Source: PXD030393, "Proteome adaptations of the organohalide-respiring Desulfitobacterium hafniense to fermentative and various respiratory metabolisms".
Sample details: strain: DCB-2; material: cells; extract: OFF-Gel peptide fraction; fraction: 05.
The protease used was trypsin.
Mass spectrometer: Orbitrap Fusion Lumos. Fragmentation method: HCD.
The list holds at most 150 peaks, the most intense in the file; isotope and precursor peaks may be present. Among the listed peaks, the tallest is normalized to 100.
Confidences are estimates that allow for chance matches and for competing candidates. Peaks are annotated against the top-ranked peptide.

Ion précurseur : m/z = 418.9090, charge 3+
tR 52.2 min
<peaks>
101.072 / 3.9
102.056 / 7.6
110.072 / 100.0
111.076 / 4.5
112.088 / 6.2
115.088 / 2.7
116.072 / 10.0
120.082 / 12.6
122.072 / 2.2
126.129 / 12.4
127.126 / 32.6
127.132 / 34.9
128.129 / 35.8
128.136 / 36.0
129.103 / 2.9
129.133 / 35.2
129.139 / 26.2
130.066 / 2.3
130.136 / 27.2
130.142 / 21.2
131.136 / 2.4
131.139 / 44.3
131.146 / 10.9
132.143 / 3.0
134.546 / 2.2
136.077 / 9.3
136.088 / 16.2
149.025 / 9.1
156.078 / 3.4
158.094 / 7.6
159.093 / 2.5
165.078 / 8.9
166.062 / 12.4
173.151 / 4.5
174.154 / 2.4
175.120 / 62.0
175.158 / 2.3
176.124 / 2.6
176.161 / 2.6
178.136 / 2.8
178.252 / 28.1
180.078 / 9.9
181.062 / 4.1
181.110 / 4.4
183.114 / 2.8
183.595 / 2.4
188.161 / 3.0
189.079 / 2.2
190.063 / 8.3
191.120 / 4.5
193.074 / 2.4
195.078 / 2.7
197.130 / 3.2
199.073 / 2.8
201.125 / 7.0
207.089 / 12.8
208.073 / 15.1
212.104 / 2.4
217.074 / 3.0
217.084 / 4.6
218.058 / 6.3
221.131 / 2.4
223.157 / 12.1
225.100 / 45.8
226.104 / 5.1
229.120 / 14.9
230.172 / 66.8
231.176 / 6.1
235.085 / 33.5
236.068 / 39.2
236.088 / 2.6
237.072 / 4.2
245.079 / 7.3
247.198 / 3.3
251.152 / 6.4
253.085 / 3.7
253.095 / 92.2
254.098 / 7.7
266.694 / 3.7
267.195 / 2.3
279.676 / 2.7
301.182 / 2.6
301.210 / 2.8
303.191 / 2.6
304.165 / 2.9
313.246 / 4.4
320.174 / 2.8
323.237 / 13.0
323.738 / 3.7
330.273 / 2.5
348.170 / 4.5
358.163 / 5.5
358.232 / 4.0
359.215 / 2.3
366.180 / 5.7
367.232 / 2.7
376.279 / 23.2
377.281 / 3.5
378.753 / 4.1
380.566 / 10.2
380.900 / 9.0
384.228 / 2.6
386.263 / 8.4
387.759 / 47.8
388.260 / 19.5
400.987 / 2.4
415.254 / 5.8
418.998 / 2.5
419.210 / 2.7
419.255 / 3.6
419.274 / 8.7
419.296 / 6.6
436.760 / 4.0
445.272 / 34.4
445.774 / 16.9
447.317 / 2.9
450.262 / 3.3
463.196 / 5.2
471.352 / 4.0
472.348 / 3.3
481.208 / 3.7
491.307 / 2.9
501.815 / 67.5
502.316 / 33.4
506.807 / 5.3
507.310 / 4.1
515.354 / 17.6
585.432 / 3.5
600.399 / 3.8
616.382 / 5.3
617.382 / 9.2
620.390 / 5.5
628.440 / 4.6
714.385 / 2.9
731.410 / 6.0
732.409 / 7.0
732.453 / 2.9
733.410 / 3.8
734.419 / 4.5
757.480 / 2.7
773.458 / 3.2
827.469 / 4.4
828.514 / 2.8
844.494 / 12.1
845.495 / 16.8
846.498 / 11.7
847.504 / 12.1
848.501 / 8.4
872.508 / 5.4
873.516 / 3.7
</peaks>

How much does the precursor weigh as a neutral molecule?
1253.705 Da. Working: subtract the proton mass 1.00728 from the m/z, then multiply by 3.

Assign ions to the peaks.
- 102.056: imm(E)
- 110.072: imm(H)
- 111.076: imm(H) 13C
- 112.088: imm(R-NH3)
- 126.129: reporter ion
- 127.126: reporter ion
- 127.132: reporter ion
- 128.129: reporter ion
- 128.136: reporter ion
- 129.133: reporter ion
- 129.139: reporter ion
- 130.136: reporter ion
- 130.142: reporter ion
- 131.136: reporter ion
- 131.139: reporter ion
- 131.146: reporter ion
- 132.143: reporter ion 13C
- 158.094: y1-NH3
- 175.120: y1
- 176.124: y1 13C
- 183.595: b3++
- 201.125: int. LD-CO
- 217.084: int. DE-CO
- 223.157: int. HL-CO
- 225.100: a2
- 226.104: a2 13C
- 229.120: int. LD
- 230.172: tag ion
- 231.176: tag ion 13C
- 235.085: b2-H2O
- 236.088: b2-H2O 13C
- 245.079: int. DE
- 251.152: int. HL
- 253.095: b2
- 254.098: b2 13C
- 266.694: y2++
- 267.195: y2++ 13C
- 323.237: y3++
- 323.738: y3++ 13C
- 348.170: b3-H2O
- 358.163: int. LDE
- 366.180: b3
- 378.753: y4-H2O++
- 380.566: y7+++
- 380.900: y7+++ 13C
- 387.759: y4++
- 388.260: y4++ 13C
- 436.760: y5-NH3++
- 445.272: y5++
- 445.774: y5++ 13C
- 463.196: b4-H2O
- 471.352: int. LK(+229.16)
- 481.208: b4
- 501.815: y6++
- 502.316: y6++ 13C
- 515.354: y2-NH3
- 600.399: int. ELK(+229.16)
- 628.440: y3-NH3
- 757.480: y4-NH3
- 872.508: y5-NH3
- 873.516: y5-NH3 13C

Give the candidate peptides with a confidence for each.
DHLDELK(+229.16)R
Reliability: 99%